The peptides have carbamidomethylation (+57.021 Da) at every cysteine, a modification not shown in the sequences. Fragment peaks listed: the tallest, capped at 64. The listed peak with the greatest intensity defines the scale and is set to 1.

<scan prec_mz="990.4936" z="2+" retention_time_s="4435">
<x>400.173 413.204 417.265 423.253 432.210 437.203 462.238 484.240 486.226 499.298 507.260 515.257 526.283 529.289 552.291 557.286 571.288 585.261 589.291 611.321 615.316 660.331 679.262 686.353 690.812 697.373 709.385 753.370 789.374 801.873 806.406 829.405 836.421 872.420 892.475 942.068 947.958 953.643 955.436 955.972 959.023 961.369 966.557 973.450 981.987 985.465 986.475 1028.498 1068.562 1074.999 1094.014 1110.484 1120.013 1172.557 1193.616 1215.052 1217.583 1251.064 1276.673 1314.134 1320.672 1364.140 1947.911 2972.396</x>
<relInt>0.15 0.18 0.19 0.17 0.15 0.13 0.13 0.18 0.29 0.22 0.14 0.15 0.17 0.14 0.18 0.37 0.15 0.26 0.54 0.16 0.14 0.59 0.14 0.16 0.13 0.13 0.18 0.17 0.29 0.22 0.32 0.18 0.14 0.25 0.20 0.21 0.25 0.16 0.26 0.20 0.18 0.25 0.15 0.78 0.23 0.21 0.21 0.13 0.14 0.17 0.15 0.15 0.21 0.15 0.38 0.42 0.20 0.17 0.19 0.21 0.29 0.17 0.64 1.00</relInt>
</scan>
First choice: EFLQAAETTPPSVGEYLK (confidence 90%)
Chemical formula: C90H138N20O30 | Error: -8.1 ppm | Species: Bos taurus | Precursor neutral mass: 1978.973 Da | Order not fixed by the main ion series: E1-A5, T8-P10, P11-G14, Y16-K18
Assignments: 423.253 -> y3 | 552.291 -> y4 | 892.475 -> y8 | 1320.672 -> y12 | 589.291 -> b5 | 660.331 -> b6 | 789.374 -> b7 | 571.288 -> b5-H2O | 872.420 -> b8-H2O | 973.450 -> b9-H2O | 981.987 -> precursor-NH3 2+

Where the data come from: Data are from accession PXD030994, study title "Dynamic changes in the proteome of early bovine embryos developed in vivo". The sample is from Bos taurus. Proteolysis was carried out with trypsin. Data were collected on timsTOF Pro.